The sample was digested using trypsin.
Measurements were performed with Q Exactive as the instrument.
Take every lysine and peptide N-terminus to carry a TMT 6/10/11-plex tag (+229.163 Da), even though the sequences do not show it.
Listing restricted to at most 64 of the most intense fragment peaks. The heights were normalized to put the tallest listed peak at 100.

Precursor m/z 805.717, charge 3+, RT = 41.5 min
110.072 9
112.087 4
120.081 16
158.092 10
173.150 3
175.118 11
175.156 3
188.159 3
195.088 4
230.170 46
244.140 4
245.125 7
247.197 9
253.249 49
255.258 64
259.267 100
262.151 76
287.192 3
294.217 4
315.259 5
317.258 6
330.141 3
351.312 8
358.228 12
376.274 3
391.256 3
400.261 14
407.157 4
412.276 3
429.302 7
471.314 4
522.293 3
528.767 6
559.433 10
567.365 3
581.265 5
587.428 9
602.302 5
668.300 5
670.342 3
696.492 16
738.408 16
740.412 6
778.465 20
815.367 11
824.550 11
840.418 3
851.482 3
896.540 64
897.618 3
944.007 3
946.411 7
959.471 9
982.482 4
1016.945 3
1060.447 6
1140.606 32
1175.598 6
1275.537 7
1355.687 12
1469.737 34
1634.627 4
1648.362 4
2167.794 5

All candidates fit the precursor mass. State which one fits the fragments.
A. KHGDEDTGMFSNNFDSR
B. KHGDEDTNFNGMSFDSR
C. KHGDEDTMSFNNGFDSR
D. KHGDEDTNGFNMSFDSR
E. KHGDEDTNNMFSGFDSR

E, KHGDEDTNNMFSGFDSR. Number of matched b and y ions: 9 for A, 11 for B, 10 for C, 11 for D and 16 for E.

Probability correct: 99%
Interpreted peaks:
mz,ion
262.15,y2
896.54,b4
230.17,intact tag
1469.74,b9
1140.61,b6
120.08,imm(F)
696.49,a2
1355.69,b8
175.12,y1
815.37,y7
158.09,y1-NH3
559.43,a1
110.07,imm(H)
587.43,b1
946.41,y8
245.13,y2-NH3
1275.54,y11
1060.45,y9
581.27,y5
668.30,y6
1634.63,y14
195.09,internal HG
294.22,b1²⁺
112.09,imm(R-NH3)
244.14,y2-H2O
407.16,internal SGFD
391.26,b3²⁺
330.14,internal TNN